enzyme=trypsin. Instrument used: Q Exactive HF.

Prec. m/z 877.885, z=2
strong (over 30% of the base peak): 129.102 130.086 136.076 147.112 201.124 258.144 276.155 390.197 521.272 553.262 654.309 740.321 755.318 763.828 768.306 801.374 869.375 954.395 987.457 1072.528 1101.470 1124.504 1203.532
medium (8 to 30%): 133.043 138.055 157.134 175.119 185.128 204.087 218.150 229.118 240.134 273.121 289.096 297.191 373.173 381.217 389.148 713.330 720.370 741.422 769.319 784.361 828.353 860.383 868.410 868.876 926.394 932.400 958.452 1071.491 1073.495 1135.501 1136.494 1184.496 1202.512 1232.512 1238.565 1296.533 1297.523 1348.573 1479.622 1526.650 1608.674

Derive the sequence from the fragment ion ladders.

Precursor at m/z 877.885 and 2+, hence neutral mass 1753.755 Da.

In the y series, reading runs from the C-terminus and begins at water plus a proton (19.018):
y1 147.112: +128.094 = K
y2 276.155: +129.043 = E
y3 390.197: +114.042 = N
y4 553.262: +163.065 = Y
y5 654.309: +101.047 = T
y6 801.374: +147.065 = F
y7 987.457: +186.083 = W
y8 1124.504: +137.047 = H
y9 1238.565: +114.061 = N
y11 1526.650: +288.085 = a gap that fits C(+57.02) + Q (order open)
Interval from the last y ion to the full peptide (MH+): 228.11 = a gap that fits D + L/I, or E + V, or M + P (order open)

b series, N-terminal end first, starting from the mass of a proton (1.007):
b2 229.118: +228.111 = a gap that fits D + L/I, or E + V, or M + P (order open)
b3 389.148: +160.030 = C(+57.02)
b ion 768.306: +379.158 = an open gap
b ion 954.395: +186.089 = W
b ion 1101.470: +147.075 = F
b ion 1202.512: +101.042 = T
b ion 1479.622: +277.110 = a gap that fits N + Y (order open)
b ion 1608.674: +129.052 = E
Beyond the last b ion, up to the whole peptide (MH+, less water): 128.08 = K

Given the precursor mass, the b ion at 389.148 and the y ion at 1238.565 break bonds that are 128.06 apart: Q

Putting the steps together: [gap 228.111]C[+57.0215]QNHWFTYNEK. This is not a full sequence.

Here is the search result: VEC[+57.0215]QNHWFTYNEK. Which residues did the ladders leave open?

228.111 Da is VE, whose residues add up to 228.111.
The peptide's calculated mass is 1753.752 Da.

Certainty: confident, 99%
Interpreted peaks: 147.11: y1, 276.16: y2, 390.20: y3, 553.26: y4, 654.31: y5, 801.37: y6, 987.46: y7, 1124.50: y8, 1238.57: y9, 1526.65: y11, 763.83: y11++, 828.35: y12++, 229.12: b2, 389.15: b3, 768.31: b6, 954.40: b7, 1101.47: b8, 1202.51: b9, 1479.62: b11, 740.32: b11++, 1608.67: b12, 129.10: y1-H2O, 130.09: y1-NH3, 258.14: y2-H2O, 373.17: y3-NH3, 784.36: y6-NH3, 755.32: y11-NH3++, 1184.50: b9-H2O, 201.12: a2, 926.39: a7, 868.88: p-H2O++, 869.38: p-NH3++, 289.10: int. C[+57.0215]Q, 133.04: immonium C(cam), 136.08: immonium Y